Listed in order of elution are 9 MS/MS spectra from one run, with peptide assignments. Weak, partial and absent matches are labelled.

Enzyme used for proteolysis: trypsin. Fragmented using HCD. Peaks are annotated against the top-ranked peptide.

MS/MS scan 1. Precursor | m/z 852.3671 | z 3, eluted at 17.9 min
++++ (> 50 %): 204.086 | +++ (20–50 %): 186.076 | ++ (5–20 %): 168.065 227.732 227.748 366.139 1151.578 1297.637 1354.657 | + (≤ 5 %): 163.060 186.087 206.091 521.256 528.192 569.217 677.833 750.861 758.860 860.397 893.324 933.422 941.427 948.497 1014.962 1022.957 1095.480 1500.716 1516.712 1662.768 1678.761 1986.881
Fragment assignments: no assignments
Putative peptide: no peptide assigned
Observed mass: 2554.079 Da

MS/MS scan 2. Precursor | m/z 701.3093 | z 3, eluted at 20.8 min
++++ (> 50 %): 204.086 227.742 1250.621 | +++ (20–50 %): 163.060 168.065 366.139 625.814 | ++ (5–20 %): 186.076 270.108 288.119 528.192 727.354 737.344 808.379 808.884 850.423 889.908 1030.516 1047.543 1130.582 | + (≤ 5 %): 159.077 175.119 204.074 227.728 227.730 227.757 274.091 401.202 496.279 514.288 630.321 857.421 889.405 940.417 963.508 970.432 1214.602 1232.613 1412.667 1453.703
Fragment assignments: y(1) (175.119), b(2) (159.077), b(3) (288.119), b(4) (401.202), b(5) (514.288), y(6)-NH3 (630.321), b(3)-H2O (270.108), b(5)-H2O (496.279), HexNAc-2H2O (168.065), HexNAc-H2O (186.076), HexNAc (204.086), HexHexNAc (366.139), Hex2HexNAc (528.192), Y1++ (625.814), Y2++ (727.354), Y3++ (808.379), Y4++ (889.405), Y5++ (970.432), Y0 (1047.543), Y1 (1250.621), Y2 (1453.703), Y3++ M+1 (808.884), Y4++ M+1 (889.908)
Putative peptide: GTEILGN[Glycan:HexNAc2Hex4]STR (90%)
Matched intensity: 68%; Observed mass: 2100.906 Da

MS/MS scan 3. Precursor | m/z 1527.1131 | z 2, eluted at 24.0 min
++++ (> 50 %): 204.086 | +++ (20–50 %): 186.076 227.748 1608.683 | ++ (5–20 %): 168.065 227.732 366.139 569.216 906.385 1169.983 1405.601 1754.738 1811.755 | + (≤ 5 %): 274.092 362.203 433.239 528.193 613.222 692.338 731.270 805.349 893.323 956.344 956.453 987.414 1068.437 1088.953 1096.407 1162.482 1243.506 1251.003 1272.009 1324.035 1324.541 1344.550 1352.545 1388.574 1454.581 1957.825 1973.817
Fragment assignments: y(3) (362.203), y(4) (433.239), y(6) (692.338), y(8) (956.453), b(5) (613.222), b(8)-NH3 (956.344), HexNAc-2H2O (168.065), HexNAc-H2O (186.076), HexNAc (204.086), HexHexNAc (366.139), Hex2HexNAc (528.193), Y2++ (906.385), Y3++ (987.414), Y4++ (1068.437), Y0 (1405.601), Y1 (1608.683), Y1+Fuc (1754.738), Y2 (1811.755), Y2+Fuc (1957.825), Y3 (1973.817)
Putative peptide: DYGN[Glycan:HexNAc5Hex3Fuc1]YTC[Carbamidomethyl]VATNK (90%)
Matched intensity: 71%; Observed mass: 3052.212 Da

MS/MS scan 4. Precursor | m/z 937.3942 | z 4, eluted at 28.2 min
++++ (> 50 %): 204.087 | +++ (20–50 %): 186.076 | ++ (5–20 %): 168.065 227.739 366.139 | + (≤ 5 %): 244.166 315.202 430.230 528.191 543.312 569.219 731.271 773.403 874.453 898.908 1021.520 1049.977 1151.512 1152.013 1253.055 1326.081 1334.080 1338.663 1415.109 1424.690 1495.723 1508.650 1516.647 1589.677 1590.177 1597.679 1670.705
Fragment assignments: y(2) (244.166), y(3) (315.202), y(4) (430.230), y(5) (543.312), y(7) (773.403), y(8) (874.453), y(9) (1021.520), y(13) (1424.690), y(14) (1495.723), HexNAc-2H2O (168.065), HexNAc-H2O (186.076), HexNAc (204.087), HexHexNAc (366.139), Hex2HexNAc (528.191), Y0++ (1049.977), Y1++ (1151.512), Y2++ (1253.055), Y2+Fuc++ (1326.081), Y3++ (1334.080), Y4++ (1415.109), Y1++ M+1 (1152.013)
Putative peptide: GTNESDASSTQFTTEIDAPK carrying about 1648 Da of N-glycan of unsettled composition (90%)
Observed mass: 3745.548 Da

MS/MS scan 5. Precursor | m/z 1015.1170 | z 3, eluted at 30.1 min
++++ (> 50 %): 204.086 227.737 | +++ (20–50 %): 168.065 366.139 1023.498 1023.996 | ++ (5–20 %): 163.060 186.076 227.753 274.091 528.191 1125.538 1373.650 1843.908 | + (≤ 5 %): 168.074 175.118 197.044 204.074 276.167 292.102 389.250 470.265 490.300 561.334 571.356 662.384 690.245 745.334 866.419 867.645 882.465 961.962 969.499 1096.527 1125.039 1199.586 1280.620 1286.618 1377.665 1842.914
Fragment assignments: y(1) (175.118), y(2) (276.167), y(3) (389.250), y(4) (490.300), y(5) (561.334), y(6) (662.384), y(8) (882.465), y(9) (969.499), y(11) (1199.586), y(12) (1286.618), y(13) (1373.650), b(4) (470.265), HexNAc-2H2O (168.065), HexNAc-H2O (186.076), HexNAc (204.086), HexHexNAc (366.139), Hex2HexNAc (528.191), Y1++ (1023.498), Y1+Fuc++ (1096.527), Y2++ (1125.039), Y0 (1842.914), Y1++ M+1 (1023.996), Y2++ M+1 (1125.538), Y0 M+1 (1843.908)
Putative peptide: LENLSSTESGYTATLTR carrying about 1200 Da of N-glycan of unsettled composition (90%)
Observed mass: 3042.329 Da

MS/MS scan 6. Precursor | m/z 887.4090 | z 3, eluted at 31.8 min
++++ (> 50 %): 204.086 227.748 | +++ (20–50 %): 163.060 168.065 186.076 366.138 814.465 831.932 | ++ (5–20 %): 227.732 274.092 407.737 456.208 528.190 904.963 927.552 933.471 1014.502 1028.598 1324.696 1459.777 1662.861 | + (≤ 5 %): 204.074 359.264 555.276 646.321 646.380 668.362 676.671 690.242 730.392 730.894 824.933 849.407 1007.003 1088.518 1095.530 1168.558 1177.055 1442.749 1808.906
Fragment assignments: y(3) (359.264), y(6) (646.380), y(8) (814.465), y(8)++ (407.737), y(9) (927.552), y(10) (1028.598), b(6) (646.321), HexNAc-2H2O (168.065), HexNAc-H2O (186.076), HexNAc (204.086), HexHexNAc (366.138), Hex2HexNAc (528.190), Y3+++ (676.671), Y0++ (730.392), Y1++ (831.932), Y1+Fuc++ (904.963), Y2++ (933.471), Y3++ (1014.502), Y4++ (1095.530), Y0 (1459.777), Y1 (1662.861), Y1+Fuc (1808.906), int PASAE (456.208), int PASAEV (555.276), Y0++ M+1 (730.894)
Putative peptide: VSNMTLPASAEVLK, glycosylated (about 1200 Da of glycan, composition uncertain) (90%)
Observed mass: 2659.205 Da

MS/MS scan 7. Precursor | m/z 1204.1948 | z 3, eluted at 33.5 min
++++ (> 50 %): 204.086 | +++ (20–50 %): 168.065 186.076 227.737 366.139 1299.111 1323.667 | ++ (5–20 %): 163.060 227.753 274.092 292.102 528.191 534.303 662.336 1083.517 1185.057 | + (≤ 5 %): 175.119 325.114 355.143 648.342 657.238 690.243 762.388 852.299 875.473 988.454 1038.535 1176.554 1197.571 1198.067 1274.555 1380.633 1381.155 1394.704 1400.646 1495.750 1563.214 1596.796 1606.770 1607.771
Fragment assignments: y(1) (175.119), y(4) (534.303), y(5) (648.342), y(6) (762.388), y(7) (875.473), y(8) (1038.535), y(11) (1323.667), y(11)++ (662.336), y(12) (1394.704), y(13) (1495.750), y(14) (1596.796), y(19)++ (1083.517), HexNAc-2H2O (168.065), HexNAc-H2O (186.076), HexNAc (204.086), HexHexNAc (366.139), Hex2HexNAc (528.191), Y0++ (1197.571), Y1++ (1299.111), Y2++ (1400.646), int PPC[Carbamidomethyl] (355.143), Y0++ M+1 (1198.067)
Putative peptide: LDPPC[Carbamidomethyl]TNTTAPSTYLNNPYVR with an N-glycan of about 1216 Da, composition not settled (90%)
Observed mass: 3609.563 Da

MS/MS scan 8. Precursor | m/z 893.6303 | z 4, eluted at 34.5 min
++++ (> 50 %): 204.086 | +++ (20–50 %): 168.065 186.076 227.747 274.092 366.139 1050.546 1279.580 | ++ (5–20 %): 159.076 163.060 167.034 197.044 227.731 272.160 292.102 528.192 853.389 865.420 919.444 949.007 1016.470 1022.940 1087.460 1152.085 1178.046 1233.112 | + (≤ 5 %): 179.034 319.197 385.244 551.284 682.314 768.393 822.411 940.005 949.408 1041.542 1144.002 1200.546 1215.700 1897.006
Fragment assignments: y(3) (319.197), y(5) (551.284), b(2) (159.076), b(3) (272.160), b(4) (385.244), HexNAc-2H2O (168.065), HexNAc-H2O (186.076), HexNAc (204.086), HexHexNAc (366.139), Hex2HexNAc (528.192), Y1+++ (853.389), Y0++ (1178.046), Y1++ (1279.580)
Putative peptide: SALLEFAC[Carbamidomethyl]AHSLENC[Carbamidomethyl]TTMATK carrying about 1216 Da of N-glycan of unsettled composition (90%)
Observed mass: 3570.492 Da

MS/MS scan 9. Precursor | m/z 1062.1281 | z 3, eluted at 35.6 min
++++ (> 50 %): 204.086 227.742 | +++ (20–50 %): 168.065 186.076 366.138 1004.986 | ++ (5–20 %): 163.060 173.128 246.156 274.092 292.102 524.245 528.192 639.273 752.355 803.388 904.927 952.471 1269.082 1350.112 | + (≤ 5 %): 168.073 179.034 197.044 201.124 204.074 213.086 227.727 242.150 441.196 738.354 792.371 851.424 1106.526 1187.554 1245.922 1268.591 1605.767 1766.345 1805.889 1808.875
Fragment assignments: no assignments
Putative peptide: unassigned
Observed mass: 3183.362 Da